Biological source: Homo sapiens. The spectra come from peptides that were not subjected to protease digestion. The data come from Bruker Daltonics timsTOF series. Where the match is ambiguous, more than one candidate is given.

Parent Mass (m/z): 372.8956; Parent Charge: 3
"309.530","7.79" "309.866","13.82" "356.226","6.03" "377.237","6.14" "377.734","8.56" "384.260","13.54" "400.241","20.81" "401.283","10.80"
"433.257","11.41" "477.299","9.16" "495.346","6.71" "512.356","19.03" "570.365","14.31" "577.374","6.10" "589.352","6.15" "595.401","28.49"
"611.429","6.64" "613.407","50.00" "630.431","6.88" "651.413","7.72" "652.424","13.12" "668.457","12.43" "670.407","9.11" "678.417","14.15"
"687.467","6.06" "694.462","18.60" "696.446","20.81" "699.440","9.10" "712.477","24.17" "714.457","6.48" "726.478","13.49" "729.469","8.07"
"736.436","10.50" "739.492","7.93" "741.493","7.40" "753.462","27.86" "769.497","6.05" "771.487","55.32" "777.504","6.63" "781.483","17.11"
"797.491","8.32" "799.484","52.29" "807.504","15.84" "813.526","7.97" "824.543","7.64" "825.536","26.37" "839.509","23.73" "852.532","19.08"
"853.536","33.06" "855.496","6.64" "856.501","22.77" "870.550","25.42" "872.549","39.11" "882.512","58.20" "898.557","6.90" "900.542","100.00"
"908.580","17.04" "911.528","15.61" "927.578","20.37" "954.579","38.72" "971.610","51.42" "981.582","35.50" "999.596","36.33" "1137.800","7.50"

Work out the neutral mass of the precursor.
Neutral mass: 1115.665 Da; formula: (m/z − 1.00728) × 3.

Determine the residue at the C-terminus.
The residue is valine (V).

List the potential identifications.
RVKKTWTVV (0.98)

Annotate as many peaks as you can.
| m/z | ion |
|---|---|
| 900.542 | b7 |
| 882.512 | b7-H2O |
| 771.487 | a6 |
| 799.484 | b6 |
| 971.610 | a8 |
| 613.407 | b5 |
| 999.596 | b8 |
| 981.582 | b8-H2O |
| 595.401 | b5-H2O |
| 400.241 | b6++ |
| 512.356 | b4 |
| 781.483 | b6-H2O |
| 384.260 | b3 |
| 495.346 | b4-NH3 |

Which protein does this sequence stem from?
X-ray repair cross-complementing protein 5 (XRCC5, P13010), residues 271 to 279.

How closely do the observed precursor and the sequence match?
The m/z should be 372.9011 in theory, so the error is -14.8 ppm.